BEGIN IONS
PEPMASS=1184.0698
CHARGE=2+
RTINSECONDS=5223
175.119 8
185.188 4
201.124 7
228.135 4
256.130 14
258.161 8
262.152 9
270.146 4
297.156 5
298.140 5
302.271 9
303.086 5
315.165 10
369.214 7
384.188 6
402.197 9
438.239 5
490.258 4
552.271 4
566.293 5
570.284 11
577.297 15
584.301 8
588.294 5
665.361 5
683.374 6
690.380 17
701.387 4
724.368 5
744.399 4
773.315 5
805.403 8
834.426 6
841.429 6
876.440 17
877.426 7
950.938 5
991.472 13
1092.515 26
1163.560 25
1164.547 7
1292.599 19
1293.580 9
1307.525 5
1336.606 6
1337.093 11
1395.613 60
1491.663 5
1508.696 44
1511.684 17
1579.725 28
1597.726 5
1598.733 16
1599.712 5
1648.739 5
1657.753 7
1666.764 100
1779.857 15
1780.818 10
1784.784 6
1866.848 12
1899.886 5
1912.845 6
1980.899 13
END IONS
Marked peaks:
m/z 175.119: y1
m/z 201.124: int SI
m/z 228.135: int IN
m/z 256.130: b3-H2O
m/z 262.152: y2
m/z 297.156: int SIN-H2O
m/z 315.165: int SIN
m/z 369.214: b4-H2O
m/z 402.197: int SSIN
m/z 490.258: y4
m/z 570.284: b6-H2O
m/z 577.297: y5
m/z 588.294: b6
m/z 683.374: b7-H2O
m/z 690.380: y6
m/z 701.387: b7
m/z 805.403: y7
m/z 841.429: b9-H2O
m/z 876.440: y8
m/z 991.472: y9
m/z 1092.515: y10
m/z 1163.560: y11
m/z 1292.599: y12
m/z 1395.613: y13
m/z 1491.663: y14-NH3
m/z 1508.696: y14
m/z 1579.725: y15
m/z 1648.739: y16-H2O
m/z 1666.764: y16
m/z 1779.857: y17
m/z 1866.848: y18
m/z 1980.899: y19
First choice: VSSINSISALCEATDADISEVSR
Probability correct: 99%
Also possible: -
PTMs: none | Molecular formula: C96H163N27O40S | Theoretical neutral mass: 2366.1271 Da | Protein: UDP-glucose 6-dehydrogenase (UGD, D7FGR7) | Position in protein: 221-243 | Organism: Ectocarpus siliculosus | Precursor neutral mass: 2366.125 Da | Stretches of unproven order: V1-I4, E20-V21

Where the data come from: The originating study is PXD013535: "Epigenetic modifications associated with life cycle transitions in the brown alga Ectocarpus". Organism: Ectocarpus siliculosus. Sample conditions: strain: Ec32; material: histones from isolated nuclei; extract: acid-extracted histones, SDS-PAGE gel band, protease digest. Digestion protease: trypsin. MS/MS on Q Exactive HF-X, fragmentation by HCD.